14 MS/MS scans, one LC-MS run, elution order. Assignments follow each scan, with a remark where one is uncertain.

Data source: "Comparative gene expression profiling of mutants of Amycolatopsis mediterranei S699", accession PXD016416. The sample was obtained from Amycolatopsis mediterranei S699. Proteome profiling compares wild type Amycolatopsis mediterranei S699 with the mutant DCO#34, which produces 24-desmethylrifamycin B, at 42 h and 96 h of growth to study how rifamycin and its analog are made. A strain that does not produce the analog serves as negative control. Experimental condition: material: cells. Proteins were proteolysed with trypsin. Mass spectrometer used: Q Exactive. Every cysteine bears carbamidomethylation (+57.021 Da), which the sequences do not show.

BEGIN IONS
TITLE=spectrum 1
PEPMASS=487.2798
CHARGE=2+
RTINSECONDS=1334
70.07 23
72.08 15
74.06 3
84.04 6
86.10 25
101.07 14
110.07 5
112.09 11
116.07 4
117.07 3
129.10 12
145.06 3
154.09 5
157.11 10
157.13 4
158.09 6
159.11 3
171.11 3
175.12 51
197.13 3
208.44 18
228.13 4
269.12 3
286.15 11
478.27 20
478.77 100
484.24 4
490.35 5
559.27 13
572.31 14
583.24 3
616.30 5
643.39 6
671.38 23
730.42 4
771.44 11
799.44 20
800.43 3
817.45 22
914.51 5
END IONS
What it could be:
* RSQSLVQR (99%)
Backbone bonds with an ion: 5 of 7 | Order not shown by the fragments: Q3-L5
Identified fragments: y1 at 175.12; y6 at 730.42; y7 at 817.45; b5 at 572.31; b6 at 671.38; b7 at 799.44; y1-H2O at 157.11; y1-NH3 at 158.09; y2-NH3 at 286.15; y7-NH3 at 800.43; a6 at 643.39; a7 at 771.44; precursor-H2O++ at 478.27; precursor-NH3++ at 478.77; int(VQ) at 228.13; immonium V at 72.08; immonium Q-NH3 at 84.04; immonium L/I at 86.10; immonium Q at 101.07; immonium R-NH3 at 112.09

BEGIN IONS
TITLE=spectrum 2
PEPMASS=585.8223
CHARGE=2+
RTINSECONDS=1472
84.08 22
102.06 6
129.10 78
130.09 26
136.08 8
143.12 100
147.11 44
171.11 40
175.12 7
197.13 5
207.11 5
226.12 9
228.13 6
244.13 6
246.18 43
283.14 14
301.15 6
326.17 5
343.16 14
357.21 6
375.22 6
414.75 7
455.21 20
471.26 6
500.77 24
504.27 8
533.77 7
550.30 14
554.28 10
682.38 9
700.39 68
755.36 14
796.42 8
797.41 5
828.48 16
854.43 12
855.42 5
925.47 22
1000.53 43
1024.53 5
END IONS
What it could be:
* AVGDKPVEEVK (99%)
Backbone bonds with an ion: 9 of 10 | Order not shown by the fragments: P6-V7
Identified fragments: y1 at 147.11; y2 at 246.18; y3 at 375.22; y4 at 504.27; y6 at 700.39; y7 at 828.48; y7++ at 414.75; y9 at 1000.53; y9++ at 500.77; y10++ at 550.30; b2 at 171.11; b3 at 228.13; b4 at 343.16; b5 at 471.26; b8 at 796.42; b9 at 925.47; b10 at 1024.53; y1-H2O at 129.10; y1-NH3 at 130.09; y3-H2O at 357.21; y6-H2O at 682.38; a2 at 143.12; int(PV) at 197.13; int(DK) at 244.13; int(GDK) at 301.15; int(PVE) at 326.17; int(PVEE) at 455.21; int(PVEEV) at 554.28; immonium K-NH3 at 84.08; immonium E at 102.06

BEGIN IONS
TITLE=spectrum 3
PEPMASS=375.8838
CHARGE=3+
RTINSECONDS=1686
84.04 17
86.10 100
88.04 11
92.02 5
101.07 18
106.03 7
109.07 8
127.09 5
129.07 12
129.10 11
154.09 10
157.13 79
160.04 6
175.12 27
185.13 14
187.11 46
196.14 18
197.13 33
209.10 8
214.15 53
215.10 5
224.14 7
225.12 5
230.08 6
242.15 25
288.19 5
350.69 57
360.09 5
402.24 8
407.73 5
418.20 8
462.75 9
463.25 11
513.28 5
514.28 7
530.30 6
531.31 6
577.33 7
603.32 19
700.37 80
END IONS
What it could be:
* ALQIPGKQDR (99%)
Backbone bonds with an ion: 5 of 9 | Order not shown by the fragments: A1-L2, Q3-I4, G6-K7, Q8-D9
Identified fragments: y1 at 175.12; y3 at 418.20; y5 at 603.32; y6 at 700.37; y6++ at 350.69; b2 at 185.13; y8-NH3++ at 462.75; a2 at 157.13; int(LQ-CO) at 214.15; int(LQ) at 242.15; immonium Q-NH3 at 84.04; immonium L/I at 86.10; immonium D at 88.04; immonium Q at 101.07

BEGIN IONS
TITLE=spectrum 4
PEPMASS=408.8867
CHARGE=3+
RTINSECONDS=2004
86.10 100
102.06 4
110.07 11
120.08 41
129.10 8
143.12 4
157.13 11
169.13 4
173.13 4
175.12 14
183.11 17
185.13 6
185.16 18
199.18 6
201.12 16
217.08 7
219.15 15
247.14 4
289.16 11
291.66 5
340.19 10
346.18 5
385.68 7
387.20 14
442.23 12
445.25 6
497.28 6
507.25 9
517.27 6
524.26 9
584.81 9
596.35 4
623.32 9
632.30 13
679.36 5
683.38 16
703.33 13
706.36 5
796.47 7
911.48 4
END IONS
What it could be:
* EVLLM[+15.9949]VHPDR (99%)
Backbone bonds with an ion: 6 of 9 | Order not shown by the fragments: E1-L3, P8-D9
Identified fragments: y1 at 175.12; y3 at 387.20; y4 at 524.26; y5 at 623.32; y6++ at 385.68; y7++ at 442.23; y6-CH4SO at 706.36; b6-H2O at 683.38; a1 at 102.06; a2 at 201.12; immonium L/I at 86.10; immonium H at 110.07

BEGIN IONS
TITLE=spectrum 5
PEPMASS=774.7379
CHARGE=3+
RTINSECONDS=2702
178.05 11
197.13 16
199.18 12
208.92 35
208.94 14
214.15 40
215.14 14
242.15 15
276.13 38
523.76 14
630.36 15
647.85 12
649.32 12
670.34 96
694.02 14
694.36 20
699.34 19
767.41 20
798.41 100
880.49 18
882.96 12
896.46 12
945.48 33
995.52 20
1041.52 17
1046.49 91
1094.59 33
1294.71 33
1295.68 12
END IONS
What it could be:
* QLSTENQQVTVVDIHNLVER (90%)
Backbone bonds with an ion: 7 of 19 | Order not shown by the fragments: Q1-L2, S3-V9, T10-V11, N16-R20
Identified fragments: y5 at 630.36; y6 at 767.41; y7 at 880.49; y8 at 995.52; y9 at 1094.59; y11 at 1294.71; y11++ at 647.85; y18+++ at 694.36; b2 at 242.15; a2 at 214.15

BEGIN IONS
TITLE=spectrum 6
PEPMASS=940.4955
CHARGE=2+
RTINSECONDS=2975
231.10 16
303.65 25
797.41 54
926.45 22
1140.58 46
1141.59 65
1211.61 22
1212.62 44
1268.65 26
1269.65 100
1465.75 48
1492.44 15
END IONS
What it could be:
* LASSGPVGATLEGLTSTYR (90%)
Backbone bonds with an ion: 5 of 18 | Order not shown by the fragments: L1-V7, A9-L11, L14-R19
Identified fragments: y7 at 797.41; y8 at 926.45; y11 at 1211.61; y12 at 1268.65; b13 at 1140.58; b13 isotope at 1141.59

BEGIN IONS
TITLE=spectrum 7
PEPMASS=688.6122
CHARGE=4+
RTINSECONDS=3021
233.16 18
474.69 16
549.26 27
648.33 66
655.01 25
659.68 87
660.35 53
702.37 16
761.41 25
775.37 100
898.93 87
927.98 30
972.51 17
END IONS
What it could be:
* DRFAGLDLRPLADAVGEGHLVSTGER (60%)
* something unlisted (40%)
Identified fragments: y5 at 549.26; y6 at 648.33; y7 at 761.41; y19+++ at 659.68; b6 at 660.35; b7 at 775.37

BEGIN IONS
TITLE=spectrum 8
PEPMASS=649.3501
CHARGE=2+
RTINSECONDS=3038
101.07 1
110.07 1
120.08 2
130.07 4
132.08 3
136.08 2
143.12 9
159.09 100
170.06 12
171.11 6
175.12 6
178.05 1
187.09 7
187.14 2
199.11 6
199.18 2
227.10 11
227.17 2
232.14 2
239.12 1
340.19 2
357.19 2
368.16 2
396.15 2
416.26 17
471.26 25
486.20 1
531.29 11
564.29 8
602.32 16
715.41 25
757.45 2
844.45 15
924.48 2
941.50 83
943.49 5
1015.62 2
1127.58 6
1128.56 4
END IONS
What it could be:
* AVWPELADAIGR (99%)
Backbone bonds with an ion: 9 of 11 | Order not shown by the fragments: A1-V2, A9-I10
Identified fragments: y1 at 175.12; y2 at 232.14; y4 at 416.26; y5 at 531.29; y6 at 602.32; y7 at 715.41; y8 at 844.45; y9 at 941.50; y9++ at 471.26; y10 at 1127.58; y10++ at 564.29; b2 at 171.11; b3 at 357.19; y9-NH3 at 924.48; a2 at 143.12; int(PE-CO) at 199.11; int(PE) at 227.10; int(PEL) at 340.19; immonium W at 159.09

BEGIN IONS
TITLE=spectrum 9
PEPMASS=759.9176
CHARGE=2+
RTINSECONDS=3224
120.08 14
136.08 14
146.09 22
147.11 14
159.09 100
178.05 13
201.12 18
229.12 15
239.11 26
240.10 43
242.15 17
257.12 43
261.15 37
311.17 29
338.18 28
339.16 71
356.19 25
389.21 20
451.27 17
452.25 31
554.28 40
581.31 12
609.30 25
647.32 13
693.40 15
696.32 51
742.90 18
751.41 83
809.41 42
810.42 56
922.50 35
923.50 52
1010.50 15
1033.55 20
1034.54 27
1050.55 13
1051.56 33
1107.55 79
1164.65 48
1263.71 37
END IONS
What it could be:
* QQVLQLLSGYQGGK (99%)
Backbone bonds with an ion: 10 of 13 | Order not shown by the fragments: G9-Y10
Identified fragments: y1 at 147.11; y3 at 261.15; y4 at 389.21; y6 at 609.30; y7 at 696.32; y8 at 809.41; y9 at 922.50; y10 at 1050.55; b2 at 257.12; b3 at 356.19; b2-H2O at 239.11; b2-NH3 at 240.10; b3-H2O at 338.18; b3-NH3 at 339.16; b4-H2O at 451.27; b4-NH3 at 452.25; b6-NH3 at 693.40; int(LS) at 201.12; int(LQ) at 242.15; immonium Y at 136.08

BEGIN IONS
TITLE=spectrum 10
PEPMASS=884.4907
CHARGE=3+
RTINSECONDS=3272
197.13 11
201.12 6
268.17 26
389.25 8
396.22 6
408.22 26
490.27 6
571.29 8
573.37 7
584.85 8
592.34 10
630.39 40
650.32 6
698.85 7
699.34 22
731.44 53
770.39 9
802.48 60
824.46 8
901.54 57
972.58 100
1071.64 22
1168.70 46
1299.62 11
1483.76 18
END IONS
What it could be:
* LAPGGPVYQAGTLSGNPVAVATGLATLR (90%)
Backbone bonds with an ion: 11 of 27 | Order not shown by the fragments: L1-G5, P6-V7, Y8-N16, L24-A25, T26-R28
Identified fragments: y3 at 389.25; y5 at 573.37; y6 at 630.39; y7 at 731.44; y8 at 802.48; y9 at 901.54; y10 at 972.58; y11 at 1071.64; y12 at 1168.70; y12++ at 584.85; b5 at 396.22; b7 at 592.34; b16 at 1483.76; int(PV) at 197.13; int(LS) at 201.12; int(PVA) at 268.17; int(PGGPV) at 408.22; int(PGGPVY) at 571.29

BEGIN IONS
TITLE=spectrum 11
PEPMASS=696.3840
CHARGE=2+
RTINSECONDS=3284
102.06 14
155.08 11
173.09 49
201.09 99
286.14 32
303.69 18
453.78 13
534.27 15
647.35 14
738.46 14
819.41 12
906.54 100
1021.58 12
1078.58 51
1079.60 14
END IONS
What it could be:
* AEIGDPAFFALLK (90%)
Backbone bonds with an ion: 5 of 12 | Order not shown by the fragments: A1-E2, P6-A7, F8-K13
Identified fragments: y6 at 738.46; y8 at 906.54; y8++ at 453.78; y9 at 1021.58; y10 at 1078.58; b2 at 201.09; a2 at 173.09; int(IGD) at 286.14; immonium E at 102.06

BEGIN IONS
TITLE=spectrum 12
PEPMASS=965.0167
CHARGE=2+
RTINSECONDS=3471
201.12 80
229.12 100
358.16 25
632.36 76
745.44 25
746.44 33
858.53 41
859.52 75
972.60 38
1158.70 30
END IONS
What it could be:
* EVLDEGEWLLLGTDLVK (90%)
Backbone bonds with an ion: 4 of 16 | Order not shown by the fragments: E1-V2, L3-L9, G12-K17
Identified fragments: y6 at 632.36; y7 at 745.44; y8 at 858.53; b2 at 229.12; a2 at 201.12; int(LDE) at 358.16

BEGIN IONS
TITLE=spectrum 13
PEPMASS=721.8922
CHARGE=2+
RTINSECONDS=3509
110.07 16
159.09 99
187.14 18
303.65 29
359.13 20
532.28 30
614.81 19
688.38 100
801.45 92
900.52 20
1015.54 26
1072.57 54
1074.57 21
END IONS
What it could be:
* LAWGDVLGVGNSVR (90%)
Backbone bonds with an ion: 6 of 13 | Order not shown by the fragments: L1-W3, G8-V9, G10-R14
Identified fragments: y5 at 532.28; y7 at 688.38; y8 at 801.45; y9 at 900.52; y10 at 1015.54; y11 at 1072.57; int(WGD) at 359.13; immonium W at 159.09

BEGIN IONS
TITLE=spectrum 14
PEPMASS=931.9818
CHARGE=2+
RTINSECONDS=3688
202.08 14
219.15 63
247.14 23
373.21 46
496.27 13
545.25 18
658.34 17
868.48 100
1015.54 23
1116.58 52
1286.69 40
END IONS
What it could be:
* FVSNEGLTFPLLGDPEK (99%)
Backbone bonds with an ion: 8 of 16 | Order not shown by the fragments: F1-V2, S3-E5, G6-L7, P10-L11, G13-D14, P15-K17
Identified fragments: y3 at 373.21; y5 at 545.25; y6 at 658.34; y8 at 868.48; y9 at 1015.54; y10 at 1116.58; y12 at 1286.69; b2 at 247.14; a2 at 219.15; int(SN) at 202.08; int(PLLGD) at 496.27